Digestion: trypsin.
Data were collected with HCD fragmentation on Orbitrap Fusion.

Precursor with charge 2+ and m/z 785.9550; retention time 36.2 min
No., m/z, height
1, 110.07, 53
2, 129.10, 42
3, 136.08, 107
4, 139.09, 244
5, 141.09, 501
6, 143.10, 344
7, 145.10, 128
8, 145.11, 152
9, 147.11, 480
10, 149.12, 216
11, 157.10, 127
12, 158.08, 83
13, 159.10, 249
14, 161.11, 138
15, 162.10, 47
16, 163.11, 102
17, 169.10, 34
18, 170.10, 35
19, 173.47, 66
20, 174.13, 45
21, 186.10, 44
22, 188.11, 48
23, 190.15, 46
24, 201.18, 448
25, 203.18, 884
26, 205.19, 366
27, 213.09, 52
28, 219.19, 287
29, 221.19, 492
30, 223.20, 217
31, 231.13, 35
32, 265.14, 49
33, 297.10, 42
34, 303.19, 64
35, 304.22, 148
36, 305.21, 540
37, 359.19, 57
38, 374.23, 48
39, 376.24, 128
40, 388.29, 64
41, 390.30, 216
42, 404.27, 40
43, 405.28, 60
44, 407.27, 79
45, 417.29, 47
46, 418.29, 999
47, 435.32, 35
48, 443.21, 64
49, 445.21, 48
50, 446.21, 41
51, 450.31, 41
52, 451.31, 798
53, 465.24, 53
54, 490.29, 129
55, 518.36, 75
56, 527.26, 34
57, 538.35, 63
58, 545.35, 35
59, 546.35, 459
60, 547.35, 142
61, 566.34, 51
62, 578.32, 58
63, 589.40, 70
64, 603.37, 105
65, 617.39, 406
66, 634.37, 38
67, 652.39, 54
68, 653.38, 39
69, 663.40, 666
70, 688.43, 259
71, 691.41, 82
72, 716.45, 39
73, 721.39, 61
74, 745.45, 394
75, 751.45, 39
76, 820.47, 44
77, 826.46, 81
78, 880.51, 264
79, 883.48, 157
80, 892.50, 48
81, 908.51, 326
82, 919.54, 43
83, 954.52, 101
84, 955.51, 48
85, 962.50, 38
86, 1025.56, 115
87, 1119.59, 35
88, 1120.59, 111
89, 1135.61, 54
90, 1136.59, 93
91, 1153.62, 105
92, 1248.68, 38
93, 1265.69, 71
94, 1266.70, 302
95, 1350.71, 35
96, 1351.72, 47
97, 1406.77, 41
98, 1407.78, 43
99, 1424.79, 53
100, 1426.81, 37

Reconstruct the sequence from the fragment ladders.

With a charge of 2+, the precursor at m/z 785.9550 amounts to 1569.895 Da as a neutral molecule.

y series | from C-terminus | start H2O + H+ (19.018):
y1 451.31: +432.29 = K(+304.21)
y2 566.34: +115.03 = D
y3 663.40: +97.06 = P
y4 826.46: +163.06 = Y
y5 883.48: +57.02 = G
y6 954.52: +71.04 = A
y7 1025.56: +71.04 = A
y8 1153.62: +128.06 = Q
The gap from the last y ion to the whole peptide (MH+) is 417.28, which corresponds to L/I with the terminal +304.21

b-ion ladder, read starting at the N-terminus, from a single proton (1.007):
b1 418.29: +417.28 = L/I with the terminal +304.21
b2 546.35: +128.06 = Q
b3 617.39: +71.04 = A
b4 688.43: +71.04 = A
b5 745.45: +57.02 = G
b6 908.51: +163.06 = Y
b8 1120.59: +212.08 = a mass that would fit D + P
Step from the last b ion to MH+ less water: 432.30 = K(+304.21)

The match is [iTRAQ8plex]-IQAAGYPDK[iTRAQ8plex] (calculated mass 1569.898 Da). Telling L from I takes more than these masses.

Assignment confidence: 99%
Fragment matches: 451.31 is y1, 566.34 is y2, 663.40 is y3, 826.46 is y4, 883.48 is y5, 954.52 is y6, 1025.56 is y7, 1153.62 is y8, 418.29 is b1, 546.35 is b2, 617.39 is b3, 688.43 is b4, 745.45 is b5, 908.51 is b6, 1120.59 is b8, 1135.61 is y8-H2O, 1136.59 is y8-NH3, 390.30 is a1, 518.36 is a2, 589.40 is a3, 880.51 is a6, 136.08 is imm Y